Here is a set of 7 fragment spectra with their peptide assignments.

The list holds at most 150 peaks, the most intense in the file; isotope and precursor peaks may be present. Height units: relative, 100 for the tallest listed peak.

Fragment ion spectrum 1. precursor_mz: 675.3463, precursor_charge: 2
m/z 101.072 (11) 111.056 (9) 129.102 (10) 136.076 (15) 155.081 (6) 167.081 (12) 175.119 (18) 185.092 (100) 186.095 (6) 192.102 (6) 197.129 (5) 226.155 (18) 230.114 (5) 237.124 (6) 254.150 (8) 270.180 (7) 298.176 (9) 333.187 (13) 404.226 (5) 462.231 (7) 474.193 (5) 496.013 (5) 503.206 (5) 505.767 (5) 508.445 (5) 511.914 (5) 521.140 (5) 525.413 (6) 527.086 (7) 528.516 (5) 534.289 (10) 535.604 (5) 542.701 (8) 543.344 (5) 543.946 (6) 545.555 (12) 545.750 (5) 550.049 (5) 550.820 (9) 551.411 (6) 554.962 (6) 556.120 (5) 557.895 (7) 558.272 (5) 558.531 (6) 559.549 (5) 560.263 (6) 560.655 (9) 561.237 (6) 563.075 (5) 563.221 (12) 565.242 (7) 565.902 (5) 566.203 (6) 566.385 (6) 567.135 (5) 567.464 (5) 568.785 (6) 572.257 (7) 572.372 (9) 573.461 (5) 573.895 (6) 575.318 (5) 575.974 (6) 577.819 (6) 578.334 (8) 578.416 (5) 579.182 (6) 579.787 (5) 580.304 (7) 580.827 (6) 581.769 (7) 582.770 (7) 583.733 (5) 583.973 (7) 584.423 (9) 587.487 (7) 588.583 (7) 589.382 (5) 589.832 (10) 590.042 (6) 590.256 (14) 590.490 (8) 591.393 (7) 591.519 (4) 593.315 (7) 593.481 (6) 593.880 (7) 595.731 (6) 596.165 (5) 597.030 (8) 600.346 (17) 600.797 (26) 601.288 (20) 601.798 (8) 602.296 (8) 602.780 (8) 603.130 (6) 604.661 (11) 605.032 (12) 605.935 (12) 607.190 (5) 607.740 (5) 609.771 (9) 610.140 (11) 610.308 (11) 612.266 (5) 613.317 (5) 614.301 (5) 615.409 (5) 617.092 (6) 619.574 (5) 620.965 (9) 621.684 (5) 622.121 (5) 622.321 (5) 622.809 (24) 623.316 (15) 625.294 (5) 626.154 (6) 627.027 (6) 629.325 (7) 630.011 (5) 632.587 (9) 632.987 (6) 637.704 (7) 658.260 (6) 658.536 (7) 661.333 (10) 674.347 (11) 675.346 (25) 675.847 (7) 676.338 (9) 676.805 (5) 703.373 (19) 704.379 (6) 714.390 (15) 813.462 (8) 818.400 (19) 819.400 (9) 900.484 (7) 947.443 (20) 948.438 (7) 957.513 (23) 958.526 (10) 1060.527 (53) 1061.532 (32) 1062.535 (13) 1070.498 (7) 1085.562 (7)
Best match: YTQGSVNPVTQR [probable, 90%]
Modified residues: none
Error: +3.3 ppm
Matched peaks: 101.072: immonium Q; 136.076: immonium Y; 175.119: y(1)+; 237.124: a(2)+; 404.226: y(3)+; 534.289: y(10)-H2O++; 600.346: y(5)+; 675.346: precursor++; 675.847: precursor++ iso1; 714.390: y(6)+; 813.462: y(7)+; 900.484: y(8)+; 957.513: y(9)+; 1085.562: y(10)+

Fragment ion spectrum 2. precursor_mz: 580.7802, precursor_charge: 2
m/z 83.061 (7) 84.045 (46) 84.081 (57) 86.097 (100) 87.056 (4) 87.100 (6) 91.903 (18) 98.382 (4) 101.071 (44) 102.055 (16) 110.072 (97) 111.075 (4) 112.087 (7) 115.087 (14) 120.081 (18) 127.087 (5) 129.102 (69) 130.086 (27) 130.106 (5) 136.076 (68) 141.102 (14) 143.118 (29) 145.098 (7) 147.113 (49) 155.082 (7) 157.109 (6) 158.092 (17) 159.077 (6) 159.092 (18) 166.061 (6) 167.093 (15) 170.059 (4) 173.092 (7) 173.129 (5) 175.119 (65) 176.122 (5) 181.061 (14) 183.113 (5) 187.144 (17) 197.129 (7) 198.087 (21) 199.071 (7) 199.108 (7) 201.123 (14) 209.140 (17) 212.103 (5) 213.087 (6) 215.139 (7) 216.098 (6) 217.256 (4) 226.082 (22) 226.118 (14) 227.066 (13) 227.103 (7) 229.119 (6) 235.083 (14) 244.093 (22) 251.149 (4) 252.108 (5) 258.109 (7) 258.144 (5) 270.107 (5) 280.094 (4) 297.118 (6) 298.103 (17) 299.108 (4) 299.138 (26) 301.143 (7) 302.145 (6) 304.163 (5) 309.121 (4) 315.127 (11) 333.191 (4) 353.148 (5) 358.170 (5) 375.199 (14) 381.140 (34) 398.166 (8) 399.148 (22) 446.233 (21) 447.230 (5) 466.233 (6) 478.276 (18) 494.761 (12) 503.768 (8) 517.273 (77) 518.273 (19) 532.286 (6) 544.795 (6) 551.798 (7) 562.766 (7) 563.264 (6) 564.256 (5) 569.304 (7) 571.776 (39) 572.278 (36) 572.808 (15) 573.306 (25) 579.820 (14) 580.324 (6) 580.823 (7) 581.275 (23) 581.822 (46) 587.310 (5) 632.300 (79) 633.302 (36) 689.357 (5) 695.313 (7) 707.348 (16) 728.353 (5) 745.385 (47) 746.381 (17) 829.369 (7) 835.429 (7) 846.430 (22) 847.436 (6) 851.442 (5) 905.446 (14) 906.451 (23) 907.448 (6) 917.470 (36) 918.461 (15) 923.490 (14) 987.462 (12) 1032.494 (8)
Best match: QDATLDAAAER [secure, 99%]
Modified residues: none
Error: -0.9 ppm
Matched peaks: 84.045: immonium E-H2O; 86.097: immonium L/I; 87.100: immonium L/I iso1; 101.071: a(1)+; 102.055: immonium E; 112.087: immonium R-NH3; 157.109: y(1)-H2O+; 158.092: y(1)-NH3+; 175.119: y(1)+; 176.122: y(1)+ iso1; 216.098: a(2)+; 226.082: b(2)-H2O+; 227.066: b(2)-NH3+; 244.093: b(2)+; 258.109: int(DAA); 297.118: b(3)-H2O+; 298.103: b(3)-NH3+; 299.108: b(3)-NH3+ iso1; 304.163: y(2)+; 315.127: b(3)+; 358.170: y(3)-NH3+; 375.199: y(3)+; 398.166: b(4)-H2O+; 399.148: b(4)-NH3+; 446.233: y(4)+; 517.273: y(5)+; 518.273: y(5)+ iso1; 571.776: precursor-H2O++; 572.278: precursor-H2O++ iso1; 632.300: y(6)+; 633.302: y(6)+ iso1; 728.353: y(7)-NH3+; 745.385: y(7)+; 746.381: y(7)+ iso1; 846.430: y(8)+; 847.436: y(8)+ iso1; 917.470: y(9)+; 1032.494: y(10)+

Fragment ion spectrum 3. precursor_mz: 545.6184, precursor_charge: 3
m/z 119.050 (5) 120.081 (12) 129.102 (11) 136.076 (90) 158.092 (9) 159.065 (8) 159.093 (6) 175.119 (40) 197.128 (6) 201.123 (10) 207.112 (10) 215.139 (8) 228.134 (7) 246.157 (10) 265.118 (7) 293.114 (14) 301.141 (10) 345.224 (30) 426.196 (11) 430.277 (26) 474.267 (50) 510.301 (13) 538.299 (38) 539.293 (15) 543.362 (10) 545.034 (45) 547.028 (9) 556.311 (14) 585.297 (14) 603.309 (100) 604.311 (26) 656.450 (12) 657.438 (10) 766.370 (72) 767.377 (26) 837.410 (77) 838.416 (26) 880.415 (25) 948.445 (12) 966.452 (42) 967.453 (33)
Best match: QSLGGLIEAYEEVAR [secure, 99%]
Modified residues: none
Error: +1.4 ppm
Matched peaks: 136.076: immonium Y; 158.092: y(1)-NH3+; 175.119: y(1)+; 201.123: int(SL); 228.134: int(LGG); 246.157: y(2)+; 265.118: int(YE-CO); 293.114: int(YE); 345.224: y(3)+; 426.196: b(5)-NH3+; 474.267: y(4)+; 538.299: b(6)-H2O+; 556.311: b(6)+; 585.297: y(5)-H2O+; 603.309: y(5)+; 604.311: y(5)+ iso1; 766.370: y(6)+; 767.377: y(6)+ iso1; 837.410: y(7)+; 838.416: y(7)+ iso1; 948.445: y(8)-H2O+; 966.452: y(8)+; 967.453: y(8)+ iso1

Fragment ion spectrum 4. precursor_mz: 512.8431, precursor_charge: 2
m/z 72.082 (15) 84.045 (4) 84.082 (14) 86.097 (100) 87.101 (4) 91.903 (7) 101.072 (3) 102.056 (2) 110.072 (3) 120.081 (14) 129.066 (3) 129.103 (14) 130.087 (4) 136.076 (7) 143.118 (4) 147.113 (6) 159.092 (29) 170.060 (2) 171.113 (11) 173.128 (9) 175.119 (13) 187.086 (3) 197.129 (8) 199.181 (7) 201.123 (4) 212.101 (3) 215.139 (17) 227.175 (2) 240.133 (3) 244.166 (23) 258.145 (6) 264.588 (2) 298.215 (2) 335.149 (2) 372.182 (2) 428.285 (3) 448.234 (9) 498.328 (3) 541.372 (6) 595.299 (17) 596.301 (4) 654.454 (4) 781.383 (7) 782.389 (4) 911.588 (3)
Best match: ISGLLIALPK [secure, 99%]
Modified residues: none
Error: +2.4 ppm
Matched peaks: 84.082: immonium K-NH3; 86.097: immonium L/I; 87.101: immonium L/I iso1; 129.103: y(1)-H2O+; 130.087: y(1)-NH3+; 143.118: int(GL-CO); 147.113: y(1)+; 171.113: int(GL); 173.128: a(2)+; 199.181: int(LL-CO); 201.123: b(2)+; 227.175: int(LL); 240.133: b(3)-H2O+; 244.166: y(2)+; 258.145: b(3)+; 428.285: y(4)+; 541.372: y(5)+; 654.454: y(6)+; 911.588: y(9)+

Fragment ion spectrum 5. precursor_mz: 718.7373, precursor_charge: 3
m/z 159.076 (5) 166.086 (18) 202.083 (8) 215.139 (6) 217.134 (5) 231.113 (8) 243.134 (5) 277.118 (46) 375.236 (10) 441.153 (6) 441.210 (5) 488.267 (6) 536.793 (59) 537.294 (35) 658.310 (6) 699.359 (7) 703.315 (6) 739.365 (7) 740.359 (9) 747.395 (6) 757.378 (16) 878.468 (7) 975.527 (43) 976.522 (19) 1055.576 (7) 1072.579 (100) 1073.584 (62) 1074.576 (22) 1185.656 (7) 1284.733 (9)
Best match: NSGLASQVIVLPPFQIDLSR [probable, 90%]
Modified residues: none
Error: +2.6 ppm
Matched peaks: 159.076: int(AS); 202.083: b(2)+; 231.113: a(3)+; 375.236: y(3)+; 488.267: y(8)++; 536.793: y(9)++; 537.294: y(9)++ iso1; 658.310: b(7)+; 739.365: b(8)-H2O+; 740.359: b(8)-NH3+; 757.378: b(8)+; 878.468: y(7)+; 975.527: y(8)+; 976.522: y(8)+ iso1; 1072.579: y(9)+; 1073.584: y(9)+ iso1; 1185.656: y(10)+; 1284.733: y(11)+

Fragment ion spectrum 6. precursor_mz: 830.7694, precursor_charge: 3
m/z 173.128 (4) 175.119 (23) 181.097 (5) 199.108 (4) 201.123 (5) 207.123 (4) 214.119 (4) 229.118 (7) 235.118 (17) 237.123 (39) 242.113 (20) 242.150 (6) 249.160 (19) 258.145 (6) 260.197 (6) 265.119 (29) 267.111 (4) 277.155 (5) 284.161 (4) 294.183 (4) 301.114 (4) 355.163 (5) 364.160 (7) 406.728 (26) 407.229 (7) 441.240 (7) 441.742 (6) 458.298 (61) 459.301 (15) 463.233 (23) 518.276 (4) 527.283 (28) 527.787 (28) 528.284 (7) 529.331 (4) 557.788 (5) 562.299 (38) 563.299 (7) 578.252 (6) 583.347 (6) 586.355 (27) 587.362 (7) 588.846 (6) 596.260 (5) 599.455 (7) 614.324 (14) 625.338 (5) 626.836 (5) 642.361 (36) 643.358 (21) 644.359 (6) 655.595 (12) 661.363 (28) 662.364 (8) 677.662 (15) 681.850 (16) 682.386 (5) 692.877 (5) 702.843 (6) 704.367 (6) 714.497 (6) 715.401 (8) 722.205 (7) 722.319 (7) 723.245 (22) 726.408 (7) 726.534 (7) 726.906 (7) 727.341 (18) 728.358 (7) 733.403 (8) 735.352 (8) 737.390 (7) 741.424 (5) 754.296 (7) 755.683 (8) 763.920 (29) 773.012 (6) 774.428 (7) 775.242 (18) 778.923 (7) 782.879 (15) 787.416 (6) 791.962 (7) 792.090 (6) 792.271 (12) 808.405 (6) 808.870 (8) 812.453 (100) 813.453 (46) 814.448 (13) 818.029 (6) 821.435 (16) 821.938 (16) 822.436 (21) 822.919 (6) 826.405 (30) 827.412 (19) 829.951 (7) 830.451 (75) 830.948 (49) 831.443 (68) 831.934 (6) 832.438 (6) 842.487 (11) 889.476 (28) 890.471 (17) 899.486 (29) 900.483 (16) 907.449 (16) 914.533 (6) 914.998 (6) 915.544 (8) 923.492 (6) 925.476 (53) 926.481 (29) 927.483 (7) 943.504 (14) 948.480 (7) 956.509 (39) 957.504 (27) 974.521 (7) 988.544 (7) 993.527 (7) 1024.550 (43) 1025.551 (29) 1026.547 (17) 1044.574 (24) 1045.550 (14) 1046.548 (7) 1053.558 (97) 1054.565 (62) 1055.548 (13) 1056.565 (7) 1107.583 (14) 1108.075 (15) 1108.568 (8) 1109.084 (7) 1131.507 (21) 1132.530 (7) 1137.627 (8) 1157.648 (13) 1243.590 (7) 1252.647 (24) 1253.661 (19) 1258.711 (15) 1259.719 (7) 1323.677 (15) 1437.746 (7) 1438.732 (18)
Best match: TYVPHEVVVLDANPGSPEGAPTLK [secure, 99%]
Modified residues: none
Error: +2.5 ppm
Matched peaks: 181.097: int(PT-H2O); 199.108: int(PT); 201.123: int(EV-CO); 207.123: int(PH-CO); 229.118: int(EV); 235.118: int(PH); 237.123: a(2)+; 242.113: int(PGS); 260.197: y(2)+; 265.119: b(2)+; 267.111: int(HE); 301.114: int(DAN); 355.163: b(6)-H2O++; 364.160: int(PHE); 406.728: y(8)++; 407.229: y(8)++ iso1; 441.240: y(9)-H2O++; 441.742: y(9)-H2O++ iso1; 458.298: y(4)+; 459.301: y(4)+ iso1; 463.233: int(VPHE); 518.276: y(11)-H2O++; 527.283: y(11)++; 527.787: y(11)++ iso1; 528.284: y(11)++ iso2; 529.331: y(5)+; 562.299: int(PHEVV); 563.299: int(PHEVV) iso1; 586.355: y(6)+; 587.362: y(6)+ iso1; 626.836: b(11)++; 661.363: int(PHEVVV); 662.364: int(PHEVVV) iso1; 715.401: y(7)+; 727.341: b(6)+; 787.416: b(15)-H2O++; 808.405: b(7)-H2O+; 812.453: y(8)+; 813.453: y(8)+ iso1; 826.405: b(7)+; 827.412: b(7)+ iso1; 899.486: y(9)+; 900.483: y(9)+ iso1; 925.476: b(8)+; 926.481: b(8)+ iso1; 927.483: b(8)+ iso2; 956.509: y(10)+; 957.504: y(10)+ iso1; 1024.550: b(9)+; 1025.551: b(9)+ iso1; 1026.547: b(9)+ iso2; 1053.558: y(11)+; 1054.565: y(11)+ iso1; 1055.548: y(21)-NH3++; 1137.627: b(10)+; 1252.647: b(11)+; 1253.661: b(11)+ iso1; 1323.677: b(12)+; 1437.746: b(13)+

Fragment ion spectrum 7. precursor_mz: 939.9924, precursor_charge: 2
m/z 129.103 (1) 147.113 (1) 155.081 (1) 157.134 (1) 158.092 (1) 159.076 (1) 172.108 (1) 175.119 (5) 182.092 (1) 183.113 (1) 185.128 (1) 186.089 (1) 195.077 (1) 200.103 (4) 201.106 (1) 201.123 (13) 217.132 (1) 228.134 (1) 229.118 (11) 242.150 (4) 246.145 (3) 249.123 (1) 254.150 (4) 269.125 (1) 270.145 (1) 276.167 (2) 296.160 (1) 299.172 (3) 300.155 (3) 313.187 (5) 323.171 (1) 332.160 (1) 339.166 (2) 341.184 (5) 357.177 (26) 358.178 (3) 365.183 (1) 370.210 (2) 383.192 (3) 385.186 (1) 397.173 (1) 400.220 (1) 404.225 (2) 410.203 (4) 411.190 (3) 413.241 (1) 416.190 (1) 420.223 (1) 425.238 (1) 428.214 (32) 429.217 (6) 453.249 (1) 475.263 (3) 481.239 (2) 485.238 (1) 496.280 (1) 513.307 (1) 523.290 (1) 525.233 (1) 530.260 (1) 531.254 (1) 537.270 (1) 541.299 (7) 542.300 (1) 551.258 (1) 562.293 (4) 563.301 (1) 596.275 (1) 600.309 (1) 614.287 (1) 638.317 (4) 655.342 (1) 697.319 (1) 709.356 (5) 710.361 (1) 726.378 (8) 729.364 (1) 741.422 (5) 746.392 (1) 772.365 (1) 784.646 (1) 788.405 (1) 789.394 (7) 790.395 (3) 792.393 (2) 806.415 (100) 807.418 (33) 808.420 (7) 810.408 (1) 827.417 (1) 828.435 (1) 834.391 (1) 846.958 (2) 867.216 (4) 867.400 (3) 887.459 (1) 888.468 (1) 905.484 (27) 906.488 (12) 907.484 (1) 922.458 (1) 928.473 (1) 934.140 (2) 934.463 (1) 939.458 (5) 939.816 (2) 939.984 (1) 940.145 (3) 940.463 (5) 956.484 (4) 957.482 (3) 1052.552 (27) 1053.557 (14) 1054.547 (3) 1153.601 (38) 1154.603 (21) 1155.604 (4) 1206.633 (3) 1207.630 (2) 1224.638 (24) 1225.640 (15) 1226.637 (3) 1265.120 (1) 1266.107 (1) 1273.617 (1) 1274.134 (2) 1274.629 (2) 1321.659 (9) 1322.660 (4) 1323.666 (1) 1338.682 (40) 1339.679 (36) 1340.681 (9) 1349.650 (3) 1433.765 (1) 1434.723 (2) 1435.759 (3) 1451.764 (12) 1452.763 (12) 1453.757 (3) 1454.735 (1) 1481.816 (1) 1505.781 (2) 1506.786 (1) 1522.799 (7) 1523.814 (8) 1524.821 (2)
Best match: DLQALNATFVPFSAQTR [secure, 99%]
Modified residues: none
Error: +3.6 ppm
Matched peaks: 157.134: int(AL-CO); 158.092: y(1)-NH3+; 159.076: int(SA); 172.108: int(QA-CO); 175.119: y(1)+; 185.128: int(AL); 186.089: int(NA); 200.103: int(QA); 201.106: int(QA) iso1; 201.123: a(2)+; 228.134: int(LN); 229.118: b(2)+; 242.150: int(LQ); 249.123: int(TF); 276.167: y(2)+; 299.172: int(ALN); 313.187: int(LQA); 332.160: int(PFS); 339.166: b(3)-H2O+; 357.177: b(3)+; 358.178: b(3)+ iso1; 370.210: int(ALNA); 400.220: a(4)+; 404.225: y(3)+; 410.203: b(4)-H2O+; 411.190: b(4)-NH3+; 428.214: b(4)+; 429.217: b(4)+ iso1; 453.249: y(8)++; 475.263: y(4)+; 513.307: a(5)+; 523.290: b(5)-H2O+; 531.254: int(PFSAQ); 541.299: b(5)+; 542.300: b(5)+ iso1; 562.293: y(5)+; 563.301: y(5)+ iso1; 638.317: b(6)-NH3+; 655.342: b(6)+; 709.356: y(6)+; 710.361: y(6)+ iso1; 726.378: b(7)+; 788.405: y(7)-H2O+; 789.394: y(7)-NH3+; 790.395: y(7)-NH3+ iso1; 806.415: y(7)+; 807.418: y(7)+ iso1; 808.420: y(7)+ iso2; 905.484: y(8)+; 906.488: y(8)+ iso1; 907.484: y(8)+ iso2; 939.984: precursor++; 956.484: b(9)-H2O+; 957.482: b(9)-H2O+ iso1; 1052.552: y(9)+; 1053.557: y(9)+ iso1; 1153.601: y(10)+; 1154.603: y(10)+ iso1; 1155.604: y(10)+ iso2; 1206.633: y(11)-H2O+; 1207.630: y(11)-H2O+ iso1; 1224.638: y(11)+; 1225.640: y(11)+ iso1; 1226.637: y(11)+ iso2; 1321.659: y(12)-NH3+; 1322.660: y(12)-NH3+ iso1; 1323.666: y(12)-NH3+ iso2; 1338.682: y(12)+; 1339.679: y(12)+ iso1; 1340.681: y(12)+ iso2; 1433.765: y(13)-H2O+; 1451.764: y(13)+; 1452.763: y(13)+ iso1; 1453.757: y(13)+ iso2; 1505.781: y(14)-NH3+; 1506.786: y(14)-NH3+ iso1; 1522.799: y(14)+; 1523.814: y(14)+ iso1; 1524.821: y(14)+ iso2

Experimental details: Protease: trypsin. Which instrument and fragmentation? Q Exactive HF and HCD.